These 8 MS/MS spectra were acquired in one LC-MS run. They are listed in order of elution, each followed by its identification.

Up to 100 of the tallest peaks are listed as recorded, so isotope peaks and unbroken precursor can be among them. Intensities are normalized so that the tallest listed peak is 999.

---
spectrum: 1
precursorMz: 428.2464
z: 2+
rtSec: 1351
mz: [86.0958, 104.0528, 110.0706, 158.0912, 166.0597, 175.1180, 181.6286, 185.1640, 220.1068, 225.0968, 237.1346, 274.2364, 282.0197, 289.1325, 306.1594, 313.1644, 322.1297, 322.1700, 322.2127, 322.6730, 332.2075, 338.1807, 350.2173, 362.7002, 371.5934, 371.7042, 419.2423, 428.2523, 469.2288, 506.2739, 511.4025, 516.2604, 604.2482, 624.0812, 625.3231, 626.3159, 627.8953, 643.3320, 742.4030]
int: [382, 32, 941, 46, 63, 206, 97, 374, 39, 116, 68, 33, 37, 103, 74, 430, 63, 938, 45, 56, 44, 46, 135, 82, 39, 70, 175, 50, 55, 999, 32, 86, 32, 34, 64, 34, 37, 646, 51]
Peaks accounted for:
ion	m/z
y1 +R	175.1180
y2 +M	306.1594
y3 +I	419.2423
y4 +S	506.2739
y5 +H	643.3320
y5 2+	322.1700
y6 +V	742.4030
y6 2+	371.7042
b3 +LVH	350.2173
y1-NH3	158.0912
y2-NH3	289.1325
y5-H2O	625.3231
y5-H2O 2+	313.1644
y6-H2O 2+	362.7002
b3-H2O	332.2075
a2	185.1640
int(HS)	225.0968
int(VH)	237.1346
int(HSI)	338.1807
imm. L/I	86.0958
imm. M	104.0528
imm. H	110.0706
y5 2+ M+1	322.6730
Match: LVHSIMR
Reliability: firm, 99%
Mass error: -1.6 ppm
Share of listed intensity explained: 89%

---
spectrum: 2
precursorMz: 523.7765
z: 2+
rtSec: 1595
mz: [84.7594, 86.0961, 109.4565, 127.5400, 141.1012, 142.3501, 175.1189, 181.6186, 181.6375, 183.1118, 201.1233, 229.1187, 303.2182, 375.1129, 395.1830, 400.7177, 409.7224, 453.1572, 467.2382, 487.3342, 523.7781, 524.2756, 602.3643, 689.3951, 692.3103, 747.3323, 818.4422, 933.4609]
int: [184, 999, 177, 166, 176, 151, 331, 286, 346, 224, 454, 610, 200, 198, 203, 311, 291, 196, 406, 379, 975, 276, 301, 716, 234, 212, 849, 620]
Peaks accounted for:
ion	m/z
y1 +R	175.1189
y2 +K	303.2182
y4 +LA	487.3342
y5 +D	602.3643
y6 +S	689.3951
y7 +E	818.4422
y7 2+	409.7224
y8 +D	933.4609
y8 2+	467.2382
b2 +LD	229.1187
y7-H2O 2+	400.7177
a2	201.1233
parent 2+	523.7781
imm. L/I	86.0961
parent 2+ M+1	524.2756
Match: LDESDLAKR
Reliability: firm, 99%
Mass error: -1.9 ppm
Share of listed intensity explained: 74%

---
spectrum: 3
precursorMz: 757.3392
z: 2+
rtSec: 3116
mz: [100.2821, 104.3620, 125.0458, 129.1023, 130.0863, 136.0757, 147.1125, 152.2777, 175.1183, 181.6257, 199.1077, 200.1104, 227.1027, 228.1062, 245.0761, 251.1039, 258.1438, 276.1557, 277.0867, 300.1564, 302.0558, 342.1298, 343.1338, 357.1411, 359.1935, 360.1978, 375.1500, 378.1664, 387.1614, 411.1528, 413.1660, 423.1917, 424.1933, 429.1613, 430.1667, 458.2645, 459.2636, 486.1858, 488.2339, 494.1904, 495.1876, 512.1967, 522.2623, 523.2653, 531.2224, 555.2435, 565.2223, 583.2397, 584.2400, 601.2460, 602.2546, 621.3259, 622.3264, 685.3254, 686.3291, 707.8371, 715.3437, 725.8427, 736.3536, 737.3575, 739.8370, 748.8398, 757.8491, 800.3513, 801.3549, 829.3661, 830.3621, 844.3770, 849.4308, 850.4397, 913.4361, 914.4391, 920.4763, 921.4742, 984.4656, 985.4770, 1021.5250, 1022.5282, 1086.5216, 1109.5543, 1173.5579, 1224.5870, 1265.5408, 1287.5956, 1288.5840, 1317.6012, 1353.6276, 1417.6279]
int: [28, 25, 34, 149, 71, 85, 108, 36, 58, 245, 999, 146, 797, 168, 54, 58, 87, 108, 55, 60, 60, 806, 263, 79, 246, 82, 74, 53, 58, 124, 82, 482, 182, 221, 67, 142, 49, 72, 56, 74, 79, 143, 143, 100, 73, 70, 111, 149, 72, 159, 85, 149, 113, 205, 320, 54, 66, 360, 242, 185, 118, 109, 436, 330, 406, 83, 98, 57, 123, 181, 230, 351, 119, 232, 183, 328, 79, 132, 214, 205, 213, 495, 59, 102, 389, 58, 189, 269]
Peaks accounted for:
ion	m/z
y1 +K	147.1125
y2 +E	276.1557
y3 +M(+15.99)	423.1917
y4 +V	522.2623
y5 +Y	685.3254
y6 +D	800.3513
y7 +I	913.4361
y8 +A	984.4656
y11 +DST	1287.5956
b2 +PE	227.1027
b3 +D	342.1298
b4 +S	429.1613
b6 +TA	601.2460
b8 +ID	829.3661
y1-H2O	129.1023
y1-NH3	130.0863
y2-H2O	258.1438
y3-CH4SO	359.1935
y4-CH4SO	458.2645
y5-CH4SO	621.3259
y6-CH4SO	736.3536
y7-CH4SO	849.4308
y8-CH4SO	920.4763
y9-CH4SO	1021.5250
b4-H2O	411.1528
b5-H2O	512.1967
b6-H2O	583.2397
a2	199.1077
parent-NH3 2+	748.8398
int(ED)	245.0761
int(M(+15.99)E)	277.0867
int(AID)	300.1564
int(DSTA)	375.1500
int(DYV)	378.1664
imm. Y	136.0757
a2 M+1	200.1104
b2 M+1	228.1062
b3 M+1	343.1338
y3-CH4SO M+1	360.1978
y3 M+1	424.1933
b4 M+1	430.1667
y4-CH4SO M+1	459.2636
y4 M+1	523.2653
b6-H2O M+1	584.2400
b6 M+1	602.2546
y5-CH4SO M+1	622.3264
y6-CH4SO M+1	737.3575
Match: PEDSTAIDYVM(+15.99)EK
Reliability: firm, 99%
Mass error: -1.0 ppm
Share of listed intensity explained: 57%
Organism: Arabidopsis thaliana

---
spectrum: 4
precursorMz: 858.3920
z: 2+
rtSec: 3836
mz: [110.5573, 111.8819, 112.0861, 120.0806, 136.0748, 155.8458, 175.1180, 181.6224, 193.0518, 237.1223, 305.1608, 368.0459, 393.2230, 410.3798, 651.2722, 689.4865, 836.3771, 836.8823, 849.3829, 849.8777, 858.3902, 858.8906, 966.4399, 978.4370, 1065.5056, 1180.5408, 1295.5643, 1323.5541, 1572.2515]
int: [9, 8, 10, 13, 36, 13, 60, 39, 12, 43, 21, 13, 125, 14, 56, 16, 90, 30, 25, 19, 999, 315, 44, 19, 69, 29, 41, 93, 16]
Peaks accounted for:
ion	m/z
y1 +R	175.1180
y3 +AF	393.2230
y9	966.4399
y10 +V	1065.5056
y11 +D	1180.5408
y12 +D	1295.5643
b5	651.2722
b9	978.4370
b12 +MVD	1323.5541
y2-NH3	305.1608
a2	237.1223
parent-H2O 2+	849.3829
parent 2+	858.3902
imm. R-NH3	112.0861
imm. F	120.0806
imm. Y	136.0748
parent-H2O 2+ M+1	849.8777
parent 2+ M+1	858.8906
Match: TYRDDVGGNMVDAFR
Reliability: firm, 99%
Mass error: -2.3 ppm
Share of listed intensity explained: 89%
Organism: Arabidopsis thaliana

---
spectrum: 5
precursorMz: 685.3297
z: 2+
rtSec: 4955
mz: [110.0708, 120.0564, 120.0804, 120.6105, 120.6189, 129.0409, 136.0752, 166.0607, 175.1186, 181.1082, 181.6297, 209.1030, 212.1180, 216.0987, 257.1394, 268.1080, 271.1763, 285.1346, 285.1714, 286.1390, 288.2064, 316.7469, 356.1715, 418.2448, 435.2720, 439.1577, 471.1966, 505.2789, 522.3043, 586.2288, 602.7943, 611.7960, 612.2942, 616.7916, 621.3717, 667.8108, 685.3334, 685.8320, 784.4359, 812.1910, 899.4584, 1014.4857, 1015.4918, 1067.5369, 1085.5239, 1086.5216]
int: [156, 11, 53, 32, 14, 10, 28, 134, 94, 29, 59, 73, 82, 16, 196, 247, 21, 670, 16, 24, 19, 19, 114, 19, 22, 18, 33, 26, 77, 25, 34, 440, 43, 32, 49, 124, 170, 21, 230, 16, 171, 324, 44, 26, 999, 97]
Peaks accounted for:
ion	m/z
y1 +R	175.1186
y2 +L	288.2064
y3 +F	435.2720
y4 +S	522.3043
y5 +V	621.3717
y6 +Y	784.4359
y7 +D	899.4584
y8 +D	1014.4857
y9 +A	1085.5239
y10 2+ +H	611.7960
b2 +FH	285.1346
b3 +A	356.1715
b4 +D	471.1966
b5 +D	586.2288
y2-NH3	271.1763
y3-NH3	418.2448
y4-NH3	505.2789
y10-H2O 2+	602.7943
a2	257.1394
parent 2+	685.3334
int(HA-CO)	181.1082
int(HA)	209.1030
int(HADD)	439.1577
imm. H	110.0708
imm. F	120.0804
imm. Y	136.0752
b2 M+1	286.1390
y10 2+ M+1	612.2942
parent 2+ M+1	685.8320
y8 M+1	1015.4918
y9 M+1	1086.5216
Match: FHADDYVSFLR
Reliability: firm, 99%
Mass error: -1.0 ppm
Share of listed intensity explained: 84%

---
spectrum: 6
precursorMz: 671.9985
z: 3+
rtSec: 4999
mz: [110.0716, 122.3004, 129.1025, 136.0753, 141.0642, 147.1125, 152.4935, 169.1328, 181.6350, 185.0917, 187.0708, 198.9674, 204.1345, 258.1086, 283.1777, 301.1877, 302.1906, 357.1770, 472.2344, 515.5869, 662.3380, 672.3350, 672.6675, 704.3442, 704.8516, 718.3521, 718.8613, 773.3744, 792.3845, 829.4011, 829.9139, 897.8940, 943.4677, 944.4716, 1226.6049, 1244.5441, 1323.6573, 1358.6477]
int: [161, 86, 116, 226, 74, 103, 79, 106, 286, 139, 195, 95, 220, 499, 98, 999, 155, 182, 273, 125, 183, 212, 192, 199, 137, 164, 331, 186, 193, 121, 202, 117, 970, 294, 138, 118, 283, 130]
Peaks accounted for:
ion	m/z
y1 +K	147.1125
y2 +G	204.1345
y3 +P	301.1877
y13 2+	704.3442
b2 +AD	187.0708
b3 +A	258.1086
b4 +V	357.1770
b14 2+	718.3521
y1-H2O	129.1025
y3-H2O	283.1777
imm. H	110.0716
y3 M+1	302.1906
y13 2+ M+1	704.8516
Match: ADAVLHFGTHGSLEFMPGK
Reliability: good, 90%
Mass error: -2.1 ppm
Share of listed intensity explained: 38%

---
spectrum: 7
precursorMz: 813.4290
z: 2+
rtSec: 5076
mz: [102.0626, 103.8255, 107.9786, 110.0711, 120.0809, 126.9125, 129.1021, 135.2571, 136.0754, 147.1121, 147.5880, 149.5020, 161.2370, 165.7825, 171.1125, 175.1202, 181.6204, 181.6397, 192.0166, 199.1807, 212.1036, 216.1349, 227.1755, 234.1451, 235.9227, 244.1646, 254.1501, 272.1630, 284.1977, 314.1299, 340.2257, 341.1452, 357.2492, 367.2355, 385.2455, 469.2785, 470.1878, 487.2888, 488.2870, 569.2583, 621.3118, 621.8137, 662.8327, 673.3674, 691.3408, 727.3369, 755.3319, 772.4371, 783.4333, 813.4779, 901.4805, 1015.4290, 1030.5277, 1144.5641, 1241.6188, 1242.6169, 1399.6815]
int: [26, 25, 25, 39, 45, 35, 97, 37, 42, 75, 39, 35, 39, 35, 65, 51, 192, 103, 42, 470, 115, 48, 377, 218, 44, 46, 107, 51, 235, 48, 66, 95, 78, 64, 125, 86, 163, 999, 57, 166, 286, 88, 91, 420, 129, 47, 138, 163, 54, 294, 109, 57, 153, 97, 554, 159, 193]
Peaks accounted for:
ion	m/z
y1 +K	147.1121
y2 +S	234.1451
y5 +PGV	487.2888
y6 +W	673.3674
y7 +V	772.4371
y8 +E	901.4805
y9 +E	1030.5277
y10 +N	1144.5641
y11 +P	1241.6188
y11 2+	621.3118
y13 +GT	1399.6815
b2 +LL	227.1755
b3 +G	284.1977
b4 +T	385.2455
y1-H2O	129.1021
y2-H2O	216.1349
y5-H2O	469.2785
y12-H2O 2+	662.8327
y13-H2O 2+	691.3408
b4-H2O	367.2355
a2	199.1807
a4	357.2492
int(LG)	171.1125
int(PN)	212.1036
int(PGV)	254.1501
int(LGT)	272.1630
int(PNE)	341.1452
int(PNEE)	470.1878
int(PNEEV)	569.2583
int(PNEEVW)	755.3319
y11 2+ M+1	621.8137
y11 M+1	1242.6169
Match: LLGTPNEEVWPGVSK
Reliability: firm, 99%
Mass error: -1.6 ppm
Share of listed intensity explained: 80%

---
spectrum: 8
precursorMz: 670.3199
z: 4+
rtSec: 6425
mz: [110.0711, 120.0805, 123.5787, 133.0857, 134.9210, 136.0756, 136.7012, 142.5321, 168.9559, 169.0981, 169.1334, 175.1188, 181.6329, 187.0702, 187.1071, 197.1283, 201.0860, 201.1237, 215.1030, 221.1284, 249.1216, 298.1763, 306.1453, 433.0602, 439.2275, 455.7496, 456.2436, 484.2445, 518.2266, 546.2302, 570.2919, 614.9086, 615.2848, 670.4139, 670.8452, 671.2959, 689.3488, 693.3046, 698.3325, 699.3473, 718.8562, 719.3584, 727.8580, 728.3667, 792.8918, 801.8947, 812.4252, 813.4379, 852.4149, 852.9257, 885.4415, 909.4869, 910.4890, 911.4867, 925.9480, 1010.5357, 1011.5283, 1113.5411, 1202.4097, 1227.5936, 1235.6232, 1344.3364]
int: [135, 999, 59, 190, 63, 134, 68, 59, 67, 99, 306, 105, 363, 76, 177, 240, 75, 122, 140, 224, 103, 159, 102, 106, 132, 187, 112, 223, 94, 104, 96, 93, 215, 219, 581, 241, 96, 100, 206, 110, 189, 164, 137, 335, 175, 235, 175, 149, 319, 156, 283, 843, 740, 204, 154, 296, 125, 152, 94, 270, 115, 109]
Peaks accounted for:
ion	m/z
y1 +R	175.1188
y3 +TY	439.2275
y6 +PYL	812.4252
y7 +P	909.4869
y8 +T	1010.5357
y11 2+ +YSH	699.3473
y12 2+ +G	727.8580
b2 +VD	215.1030
b7	698.3325
y12-H2O 2+	718.8562
y13-NH3 2+	792.8918
a2	187.1071
int(PV-CO)	169.1334
int(GE)	187.0702
int(PV)	197.1283
int(VT)	201.1237
int(FT-CO)	221.1284
int(FT)	249.1216
int(PVT)	298.1763
int(TFG)	306.1453
int(PVTGE)	484.2445
int(PVTGEM)	615.2848
imm. H	110.0711
imm. F	120.0805
imm. Y	136.0756
y12-H2O 2+ M+1	719.3584
y7 M+1	910.4890
y7 M+2	911.4867
Match: VDPVTGEMFTFGYSHTPPYLTYR
Reliability: good, 90%
Mass error: -0.7 ppm
Share of listed intensity explained: 55%

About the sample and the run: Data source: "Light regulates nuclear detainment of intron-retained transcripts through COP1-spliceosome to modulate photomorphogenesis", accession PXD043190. The sample was taken from Arabidopsis thaliana. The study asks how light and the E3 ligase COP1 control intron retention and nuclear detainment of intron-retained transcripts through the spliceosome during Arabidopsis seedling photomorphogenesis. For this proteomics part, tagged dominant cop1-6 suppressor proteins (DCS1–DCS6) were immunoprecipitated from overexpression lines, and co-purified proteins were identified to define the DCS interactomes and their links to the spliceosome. Sample details: genotype: DCS3 overexpression (HA tag); treatment: immunoprecipitation bait DCS3 (HA tag). The protein sample was treated with trypsin for digestion. Fragmentation: HCD; instrument: Orbitrap Fusion.